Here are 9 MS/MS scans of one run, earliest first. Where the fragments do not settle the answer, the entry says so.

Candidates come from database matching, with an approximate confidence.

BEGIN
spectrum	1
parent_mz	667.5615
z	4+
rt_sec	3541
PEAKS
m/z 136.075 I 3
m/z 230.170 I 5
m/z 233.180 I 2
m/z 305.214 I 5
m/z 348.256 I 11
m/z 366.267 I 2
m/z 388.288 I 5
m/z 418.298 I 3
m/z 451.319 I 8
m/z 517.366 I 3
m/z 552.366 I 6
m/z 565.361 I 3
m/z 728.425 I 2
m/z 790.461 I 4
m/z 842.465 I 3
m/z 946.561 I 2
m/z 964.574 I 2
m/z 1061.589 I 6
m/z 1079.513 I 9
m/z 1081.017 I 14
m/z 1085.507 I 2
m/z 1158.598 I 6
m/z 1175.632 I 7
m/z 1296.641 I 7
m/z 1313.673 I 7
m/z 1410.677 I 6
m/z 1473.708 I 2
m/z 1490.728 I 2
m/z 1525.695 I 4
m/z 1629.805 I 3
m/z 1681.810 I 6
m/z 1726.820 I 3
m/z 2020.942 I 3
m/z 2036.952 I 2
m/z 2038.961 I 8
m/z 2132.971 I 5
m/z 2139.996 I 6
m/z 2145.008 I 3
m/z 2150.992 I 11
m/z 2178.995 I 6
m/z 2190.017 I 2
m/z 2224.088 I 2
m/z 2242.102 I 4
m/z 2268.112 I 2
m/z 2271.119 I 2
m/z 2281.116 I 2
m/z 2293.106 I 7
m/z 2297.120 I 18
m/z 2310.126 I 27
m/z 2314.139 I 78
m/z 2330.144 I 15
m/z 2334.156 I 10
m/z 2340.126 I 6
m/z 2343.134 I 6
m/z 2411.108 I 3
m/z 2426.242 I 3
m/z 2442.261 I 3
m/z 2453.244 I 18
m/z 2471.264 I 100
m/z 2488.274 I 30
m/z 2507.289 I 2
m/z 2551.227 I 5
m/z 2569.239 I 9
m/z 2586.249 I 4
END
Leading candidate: [TMTpro]-LVTGDRN[Deamidated]NS[Phospho]S[Phospho]C[Carbamidomethyl]RNYNK[TMTpro]
Reliability: fair, 80%
Other contenders: [TMTpro]-LVTGDRNN[Deamidated]S[Phospho]S[Phospho]C[Carbamidomethyl]RNYNK[TMTpro], speculative, 5%
Measured neutral mass: 2666.217 Da
Ions assigned, taking the likeliest candidate:
451.32: y1
565.36: y2
728.43: y3
842.47: y4
1158.60: y6
418.30: b1
517.37: b2
790.46: b5
946.56: b6
1061.59: b7
1175.63: b8
136.08: imm(Y)
305.21: intact tag

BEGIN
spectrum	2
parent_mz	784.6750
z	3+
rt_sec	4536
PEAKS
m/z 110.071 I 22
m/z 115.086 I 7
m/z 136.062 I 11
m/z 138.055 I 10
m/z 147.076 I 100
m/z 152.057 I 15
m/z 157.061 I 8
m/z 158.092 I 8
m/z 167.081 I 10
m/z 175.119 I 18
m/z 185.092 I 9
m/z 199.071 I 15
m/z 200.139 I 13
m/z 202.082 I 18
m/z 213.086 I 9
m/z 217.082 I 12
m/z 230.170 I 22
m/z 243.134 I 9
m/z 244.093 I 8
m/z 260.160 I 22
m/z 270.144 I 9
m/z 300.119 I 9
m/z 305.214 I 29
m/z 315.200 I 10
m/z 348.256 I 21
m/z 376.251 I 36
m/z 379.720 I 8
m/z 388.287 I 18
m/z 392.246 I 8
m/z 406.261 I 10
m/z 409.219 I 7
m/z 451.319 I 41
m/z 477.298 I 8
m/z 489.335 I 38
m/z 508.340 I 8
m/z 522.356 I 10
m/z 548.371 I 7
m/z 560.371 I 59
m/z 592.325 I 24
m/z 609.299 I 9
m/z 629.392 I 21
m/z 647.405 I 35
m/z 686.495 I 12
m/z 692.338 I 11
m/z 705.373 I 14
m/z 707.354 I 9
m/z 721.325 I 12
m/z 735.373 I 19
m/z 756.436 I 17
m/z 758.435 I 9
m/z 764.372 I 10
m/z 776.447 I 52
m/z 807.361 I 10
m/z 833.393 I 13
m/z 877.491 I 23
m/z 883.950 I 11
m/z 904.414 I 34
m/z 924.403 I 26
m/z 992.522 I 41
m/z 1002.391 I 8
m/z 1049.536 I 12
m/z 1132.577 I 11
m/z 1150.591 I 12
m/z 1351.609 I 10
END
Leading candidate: [TMTpro]-ALASETN[Deamidated]GT[Phospho]DSNGSNSSNIQ
Reliability: good, 85%
Share of listed intensity explained: 49%
Measured neutral mass: 2351.003 Da
Ions assigned:
147.08: y1
260.16: y2
376.25: b1
489.34: b2
560.37: b3
647.41: b4
776.45: b5
877.49: b6
992.52: b7
1049.54: b8
243.13: y2-NH3
629.39: b4-H2O
758.44: b5-H2O
1132.58: b9-H3PO4
348.26: a1
199.07: internal-SE-H2O
202.08: internal-SN
217.08: internal-SE
305.21: intact tag

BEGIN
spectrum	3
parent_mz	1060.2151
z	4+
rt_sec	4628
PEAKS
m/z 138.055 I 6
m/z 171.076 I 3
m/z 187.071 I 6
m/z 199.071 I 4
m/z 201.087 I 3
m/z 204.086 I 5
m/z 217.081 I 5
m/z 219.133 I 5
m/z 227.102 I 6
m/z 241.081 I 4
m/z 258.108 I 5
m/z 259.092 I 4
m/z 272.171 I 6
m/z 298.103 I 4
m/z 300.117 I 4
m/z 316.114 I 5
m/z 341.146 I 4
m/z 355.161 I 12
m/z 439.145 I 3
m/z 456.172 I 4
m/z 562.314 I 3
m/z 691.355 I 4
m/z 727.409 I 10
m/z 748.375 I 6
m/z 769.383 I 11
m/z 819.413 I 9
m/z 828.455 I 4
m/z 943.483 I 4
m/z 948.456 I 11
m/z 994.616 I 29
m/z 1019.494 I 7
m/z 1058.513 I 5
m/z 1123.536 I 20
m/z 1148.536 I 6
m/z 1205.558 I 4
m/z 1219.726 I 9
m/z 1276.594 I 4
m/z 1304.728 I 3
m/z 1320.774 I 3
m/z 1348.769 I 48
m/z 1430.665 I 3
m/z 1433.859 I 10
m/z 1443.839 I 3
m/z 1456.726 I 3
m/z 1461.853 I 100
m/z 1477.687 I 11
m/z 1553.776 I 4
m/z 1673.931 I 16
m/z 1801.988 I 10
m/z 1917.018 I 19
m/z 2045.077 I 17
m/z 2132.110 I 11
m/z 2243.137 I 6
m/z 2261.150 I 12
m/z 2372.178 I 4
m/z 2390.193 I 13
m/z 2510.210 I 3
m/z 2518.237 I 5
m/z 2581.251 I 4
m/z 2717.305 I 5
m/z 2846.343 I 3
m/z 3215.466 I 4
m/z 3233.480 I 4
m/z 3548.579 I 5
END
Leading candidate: [TMTpro]-QEK[TMTpro]PQELPDQDQSEEES[Phospho]EEGEEGEEGATSEVT
Reliability: fair, 75%
Other contenders: [TMTpro]-QEK[TMTpro]PQELPDQDQSEEESEEGEEGEEGATS[Phospho]EVT, speculative, 5%
The peaks do not settle the modification site.
Measured neutral mass: 4236.831 Da
Ions assigned, taking the likeliest candidate:
219.13: y2
562.31: b2
994.62: b3
1219.73: b5
1348.77: b6
1461.85: b7
1673.93: b9
1801.99: b10
1917.02: b11
2045.08: b12
2132.11: b13
2261.15: b14
2390.19: b15
1443.84: b7-H2O
2243.14: b14-H2O
2372.18: b15-H2O
2717.31: b18-H3PO4
2846.34: b19-H3PO4
1320.77: a6
1433.86: a7
187.07: internal-EG
199.07: internal-SE-H2O
217.08: internal-SE
241.08: internal-EE-H2O
258.11: internal-QE
259.09: internal-EE
298.10: internal-EEG-H2O
316.11: internal-EEG
341.15: internal-PDQ
355.16: internal-PQE
456.17: internal-PDQD

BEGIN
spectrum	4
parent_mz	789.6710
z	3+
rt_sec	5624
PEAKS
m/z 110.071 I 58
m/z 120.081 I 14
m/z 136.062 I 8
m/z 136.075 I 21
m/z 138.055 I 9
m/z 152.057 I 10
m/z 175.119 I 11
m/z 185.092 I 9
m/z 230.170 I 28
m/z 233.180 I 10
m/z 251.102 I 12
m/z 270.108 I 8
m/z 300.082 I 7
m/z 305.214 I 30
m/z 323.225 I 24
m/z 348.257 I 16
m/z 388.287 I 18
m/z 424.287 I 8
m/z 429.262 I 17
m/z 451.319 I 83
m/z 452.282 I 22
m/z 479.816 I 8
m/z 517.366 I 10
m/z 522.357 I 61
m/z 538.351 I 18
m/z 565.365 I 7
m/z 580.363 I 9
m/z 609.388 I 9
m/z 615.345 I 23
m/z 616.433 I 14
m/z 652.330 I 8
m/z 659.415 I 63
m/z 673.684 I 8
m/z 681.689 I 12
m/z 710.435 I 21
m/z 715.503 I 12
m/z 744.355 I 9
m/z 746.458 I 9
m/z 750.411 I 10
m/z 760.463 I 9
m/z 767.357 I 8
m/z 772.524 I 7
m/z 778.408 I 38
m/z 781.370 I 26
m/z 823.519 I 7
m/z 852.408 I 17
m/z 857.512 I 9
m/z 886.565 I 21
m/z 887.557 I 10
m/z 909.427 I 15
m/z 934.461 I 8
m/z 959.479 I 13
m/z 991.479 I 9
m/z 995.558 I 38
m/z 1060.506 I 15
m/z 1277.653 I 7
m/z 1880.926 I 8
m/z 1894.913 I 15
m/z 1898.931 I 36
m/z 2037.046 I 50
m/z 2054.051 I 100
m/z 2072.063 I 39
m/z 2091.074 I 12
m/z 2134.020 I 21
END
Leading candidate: [TMTpro]-FYYSS[Phospho]GSS[Phospho]S[Phospho]PTHAK[TMTpro]
Reliability: speculative, 25%
Other contenders: [TMTpro]-FYYSS[Phospho]GS[Phospho]SS[Phospho]PTHAK[TMTpro], speculative, 20%; [TMTpro]-FYYSSGS[Phospho]S[Phospho]S[Phospho]PTHAK[TMTpro], speculative, 15%; [TMTpro]-FYYS[Phospho]SGSS[Phospho]S[Phospho]PTHAK[TMTpro], speculative, 15%
The peaks do not settle the modification site.
Measured neutral mass: 2365.991 Da
Ions assigned, taking the likeliest candidate:
451.32: y1
522.36: y2
659.42: y3
760.46: y4
857.51: y5
429.26: y5 2+
452.28: b1
615.35: b2
778.41: b3
934.46: b5-H3PO4
991.48: b6-H3PO4
424.29: a1
750.41: a3
110.07: imm(H)
120.08: imm(F)
136.08: imm(Y)
305.21: intact tag

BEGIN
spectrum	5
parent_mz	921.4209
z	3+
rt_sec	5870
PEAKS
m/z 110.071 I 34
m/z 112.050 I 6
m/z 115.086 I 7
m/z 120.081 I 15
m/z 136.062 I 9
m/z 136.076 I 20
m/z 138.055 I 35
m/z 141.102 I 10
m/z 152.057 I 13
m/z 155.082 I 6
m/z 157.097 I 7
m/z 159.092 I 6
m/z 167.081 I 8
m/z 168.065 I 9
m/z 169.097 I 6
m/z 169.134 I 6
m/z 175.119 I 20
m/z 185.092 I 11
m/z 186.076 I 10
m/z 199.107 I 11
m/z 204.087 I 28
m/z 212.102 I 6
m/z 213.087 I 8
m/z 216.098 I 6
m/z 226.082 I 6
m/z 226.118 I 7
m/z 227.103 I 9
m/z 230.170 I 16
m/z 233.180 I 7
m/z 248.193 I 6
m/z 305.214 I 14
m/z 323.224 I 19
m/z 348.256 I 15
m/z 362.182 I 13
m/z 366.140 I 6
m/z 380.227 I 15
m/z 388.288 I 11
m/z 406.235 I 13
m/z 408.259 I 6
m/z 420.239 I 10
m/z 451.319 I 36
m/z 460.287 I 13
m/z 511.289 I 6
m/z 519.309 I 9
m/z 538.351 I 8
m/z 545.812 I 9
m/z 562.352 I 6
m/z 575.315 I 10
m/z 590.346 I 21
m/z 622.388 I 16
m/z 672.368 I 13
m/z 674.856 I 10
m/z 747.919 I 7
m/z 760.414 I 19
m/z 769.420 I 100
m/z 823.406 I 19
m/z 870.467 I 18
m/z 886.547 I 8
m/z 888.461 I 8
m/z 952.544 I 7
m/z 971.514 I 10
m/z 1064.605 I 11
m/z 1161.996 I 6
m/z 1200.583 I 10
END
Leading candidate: [TMTpro]-DVAT[Phospho]SPIS[Phospho]PTEN[Deamidated]NTTPPDALTR
Reliability: tentative, 45%
Other contenders: [TMTpro]-DVAT[Phospho]SPIS[Phospho]PTENN[Deamidated]TTPPDALTR, tentative, 40%
Measured neutral mass: 2761.241 Da
Ions assigned, taking the likeliest candidate:
175.12: y1
460.29: y4
575.32: y5
672.37: y6
769.42: y7
870.47: y8
971.51: y9
1200.58: y11
420.24: b1
519.31: b2
590.35: b3
760.41: b5-H3PO4
562.35: a3
305.21: intact tag

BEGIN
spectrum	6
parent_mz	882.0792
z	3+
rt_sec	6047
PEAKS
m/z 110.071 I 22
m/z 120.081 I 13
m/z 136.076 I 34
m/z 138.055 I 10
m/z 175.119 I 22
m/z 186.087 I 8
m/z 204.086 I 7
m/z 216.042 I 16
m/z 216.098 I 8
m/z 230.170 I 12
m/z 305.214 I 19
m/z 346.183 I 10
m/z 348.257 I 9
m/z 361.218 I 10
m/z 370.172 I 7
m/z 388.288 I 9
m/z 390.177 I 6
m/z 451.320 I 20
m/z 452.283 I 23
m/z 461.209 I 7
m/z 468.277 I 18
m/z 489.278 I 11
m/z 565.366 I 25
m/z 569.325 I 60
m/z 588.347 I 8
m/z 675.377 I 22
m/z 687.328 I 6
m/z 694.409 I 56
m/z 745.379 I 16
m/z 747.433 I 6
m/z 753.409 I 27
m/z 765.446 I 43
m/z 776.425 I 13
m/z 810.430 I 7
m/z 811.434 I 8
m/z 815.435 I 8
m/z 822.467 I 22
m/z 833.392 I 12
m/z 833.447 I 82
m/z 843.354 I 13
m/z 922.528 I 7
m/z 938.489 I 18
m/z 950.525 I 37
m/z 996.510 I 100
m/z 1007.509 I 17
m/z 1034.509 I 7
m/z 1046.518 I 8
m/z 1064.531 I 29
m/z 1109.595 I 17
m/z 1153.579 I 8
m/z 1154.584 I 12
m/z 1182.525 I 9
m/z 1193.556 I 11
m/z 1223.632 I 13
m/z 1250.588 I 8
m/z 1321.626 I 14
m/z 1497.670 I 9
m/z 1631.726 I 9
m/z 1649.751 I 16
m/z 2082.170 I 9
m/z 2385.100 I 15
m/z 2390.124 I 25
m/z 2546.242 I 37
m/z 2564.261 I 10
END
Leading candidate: [TMTpro]-YTPSGQSGAAASESLFIS[Phospho]NHAY with an M+2 precursor
Reliability: fair, 75%
Other contenders: [TMTpro]-YTPSGQSGAAASESLFISNHAY[Phospho] with an M+2 precursor, speculative, 5%
The peaks do not settle the modification site.
Measured neutral mass: 2643.216 Da (M+2 peak)
Ions assigned, taking the likeliest candidate:
390.18: y3
468.28: b1
569.33: b2
753.41: b4
810.43: b5
938.49: b6
1153.58: b9
833.39: y7-H3PO4
1007.51: b7-H2O
1064.53: b8-H2O
216.10: internal-SGA
370.17: internal-PSGQ
110.07: imm(H)
120.08: imm(F)
136.08: imm(Y)
305.21: intact tag
811.43: b5 isotope
1154.58: b9 isotope

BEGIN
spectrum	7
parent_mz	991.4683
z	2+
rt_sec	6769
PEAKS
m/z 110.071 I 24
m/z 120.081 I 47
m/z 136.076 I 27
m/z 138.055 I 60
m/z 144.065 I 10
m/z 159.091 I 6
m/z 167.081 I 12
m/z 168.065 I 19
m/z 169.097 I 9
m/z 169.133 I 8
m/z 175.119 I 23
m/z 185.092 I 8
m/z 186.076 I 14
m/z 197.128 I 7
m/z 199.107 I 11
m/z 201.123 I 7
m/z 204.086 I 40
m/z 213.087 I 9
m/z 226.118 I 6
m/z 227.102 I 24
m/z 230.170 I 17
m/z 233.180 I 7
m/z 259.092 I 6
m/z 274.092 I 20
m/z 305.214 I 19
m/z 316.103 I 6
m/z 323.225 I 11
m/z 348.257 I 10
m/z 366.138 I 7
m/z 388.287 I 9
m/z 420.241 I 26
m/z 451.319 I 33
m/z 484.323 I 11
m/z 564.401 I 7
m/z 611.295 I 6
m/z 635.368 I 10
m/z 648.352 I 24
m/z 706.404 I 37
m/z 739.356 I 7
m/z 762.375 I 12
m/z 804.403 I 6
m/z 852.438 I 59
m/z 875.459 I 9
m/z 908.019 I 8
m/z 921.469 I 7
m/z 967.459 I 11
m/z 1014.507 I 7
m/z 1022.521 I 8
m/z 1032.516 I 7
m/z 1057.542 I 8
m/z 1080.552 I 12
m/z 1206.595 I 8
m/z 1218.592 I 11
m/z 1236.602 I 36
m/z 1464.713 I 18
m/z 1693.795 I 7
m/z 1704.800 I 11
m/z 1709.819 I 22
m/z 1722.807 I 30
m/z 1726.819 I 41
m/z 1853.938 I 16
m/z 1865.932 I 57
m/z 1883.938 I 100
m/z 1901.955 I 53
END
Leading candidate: [TMTpro]-DLN[Deamidated]S[Phospho]SIDLQSFMAR
Reliability: good, 90%
Share of listed intensity explained: 25%
Measured neutral mass: 1980.922 Da
Ions assigned:
175.12: y1
611.30: y5
739.36: y6
852.44: y7
967.46: y8
1080.55: y9
420.24: b1
648.35: b3
1236.60: y11-H3PO4
1464.71: y13-H3PO4
804.40: b5-H3PO4
1032.52: b7-H3PO4
120.08: imm(F)
305.21: intact tag

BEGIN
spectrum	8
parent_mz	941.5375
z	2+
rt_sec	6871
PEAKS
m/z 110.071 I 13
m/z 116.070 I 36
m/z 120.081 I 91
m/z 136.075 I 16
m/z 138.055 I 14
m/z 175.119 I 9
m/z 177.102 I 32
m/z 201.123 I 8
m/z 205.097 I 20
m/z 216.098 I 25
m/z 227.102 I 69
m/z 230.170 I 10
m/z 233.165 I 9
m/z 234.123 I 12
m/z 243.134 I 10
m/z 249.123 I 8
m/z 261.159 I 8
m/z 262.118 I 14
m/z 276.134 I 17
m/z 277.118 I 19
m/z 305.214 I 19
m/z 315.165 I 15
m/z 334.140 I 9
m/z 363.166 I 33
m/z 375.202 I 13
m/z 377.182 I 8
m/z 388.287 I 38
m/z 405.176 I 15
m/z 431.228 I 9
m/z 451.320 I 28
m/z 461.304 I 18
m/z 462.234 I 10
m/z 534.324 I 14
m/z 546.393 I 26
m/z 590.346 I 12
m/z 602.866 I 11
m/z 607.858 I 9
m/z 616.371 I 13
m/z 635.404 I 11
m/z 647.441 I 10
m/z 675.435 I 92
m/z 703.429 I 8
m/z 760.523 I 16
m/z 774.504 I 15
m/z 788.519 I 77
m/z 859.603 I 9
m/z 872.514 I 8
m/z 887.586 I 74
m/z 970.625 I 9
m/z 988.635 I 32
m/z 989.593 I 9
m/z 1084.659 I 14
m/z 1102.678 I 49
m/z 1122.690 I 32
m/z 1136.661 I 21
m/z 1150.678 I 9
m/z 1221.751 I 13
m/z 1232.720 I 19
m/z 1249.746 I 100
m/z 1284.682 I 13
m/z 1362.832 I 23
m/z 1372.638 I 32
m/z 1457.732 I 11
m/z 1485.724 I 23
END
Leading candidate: LK[TMTpro]EIVTNFLAGFEP
Reliability: firm, 99%
Share of listed intensity explained: 73%
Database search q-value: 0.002
Measured neutral mass: 1881.060 Da
Ions assigned:
116.07: y1
546.39: b2
675.44: b3
788.52: b4
887.59: b5
988.64: b6
1102.68: b7
1249.75: b8
1362.83: b9
227.10: y2-H2O
970.63: b6-H2O
1084.66: b7-H2O
1232.72: b8-NH3
616.37: b8-H2O 2+
647.44: a3
760.52: a4
1221.75: a8
177.10: internal-GF-CO
201.12: internal-VT
205.10: internal-GF
216.10: internal-TN
233.17: internal-FL-CO
234.12: internal-NF-CO
243.13: internal-EI
249.12: internal-FE-CO
261.16: internal-FL
262.12: internal-NF
276.13: internal-AGF
277.12: internal-FE
315.17: internal-VTN
334.14: internal-GFE
363.17: internal-TNF
375.20: internal-NFL
405.18: internal-AGFE
462.23: internal-VTNF
774.50: internal-K[TMTpro]EIV
120.08: imm(F)
305.21: intact tag

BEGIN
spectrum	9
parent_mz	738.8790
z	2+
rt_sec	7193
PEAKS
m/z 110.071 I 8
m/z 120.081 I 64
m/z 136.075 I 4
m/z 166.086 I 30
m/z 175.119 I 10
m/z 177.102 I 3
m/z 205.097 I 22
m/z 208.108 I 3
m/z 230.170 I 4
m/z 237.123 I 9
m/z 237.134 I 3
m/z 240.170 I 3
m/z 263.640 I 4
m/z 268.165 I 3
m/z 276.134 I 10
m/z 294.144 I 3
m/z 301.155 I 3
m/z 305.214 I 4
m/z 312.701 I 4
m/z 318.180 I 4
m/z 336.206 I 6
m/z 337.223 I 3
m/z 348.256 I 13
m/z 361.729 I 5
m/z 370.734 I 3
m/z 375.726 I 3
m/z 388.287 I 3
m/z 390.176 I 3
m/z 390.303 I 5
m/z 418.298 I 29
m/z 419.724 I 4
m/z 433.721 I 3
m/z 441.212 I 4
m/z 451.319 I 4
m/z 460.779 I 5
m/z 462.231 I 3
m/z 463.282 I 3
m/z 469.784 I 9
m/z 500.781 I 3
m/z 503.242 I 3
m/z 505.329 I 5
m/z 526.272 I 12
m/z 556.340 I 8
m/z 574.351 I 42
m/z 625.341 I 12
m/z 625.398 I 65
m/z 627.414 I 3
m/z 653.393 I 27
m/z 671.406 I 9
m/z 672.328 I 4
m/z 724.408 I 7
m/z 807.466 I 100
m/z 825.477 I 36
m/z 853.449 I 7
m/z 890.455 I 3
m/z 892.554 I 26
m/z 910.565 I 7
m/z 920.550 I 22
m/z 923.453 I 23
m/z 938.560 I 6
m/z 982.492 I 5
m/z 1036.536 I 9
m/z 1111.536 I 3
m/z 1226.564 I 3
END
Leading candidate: [TMTpro]-LSS[Phospho]PPGLFGAF
Reliability: firm, 99%
Share of listed intensity explained: 39%
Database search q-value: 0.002
Measured neutral mass: 1475.743 Da
Ions assigned:
166.09: y1
237.12: y2
294.14: y3
441.21: y4
418.30: b1
505.33: b2
672.33: b3
923.45: b6
1036.54: b7
276.13: y3-H2O
574.35: b3-H3PO4
671.41: b4-H3PO4
825.48: b6-H3PO4
938.56: b7-H3PO4
390.30: a1
268.17: internal-PGL
318.18: internal-GLF
120.08: imm(F)
305.21: intact tag

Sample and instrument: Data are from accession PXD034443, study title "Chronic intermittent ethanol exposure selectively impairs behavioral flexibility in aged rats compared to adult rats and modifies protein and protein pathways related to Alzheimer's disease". Sample organism: Rattus norvegicus. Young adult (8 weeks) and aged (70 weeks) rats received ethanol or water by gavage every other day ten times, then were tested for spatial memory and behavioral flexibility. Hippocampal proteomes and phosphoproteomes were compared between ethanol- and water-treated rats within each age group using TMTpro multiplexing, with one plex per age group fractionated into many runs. The sample: material: hippocampus; time: aged (70 weeks old at start); extract: phosphopeptide enrichment; tmt mix: ethanol gavage and water gavage rats; fraction: 11. Proteolysis: trypsin. Source instrument: Q Exactive HF.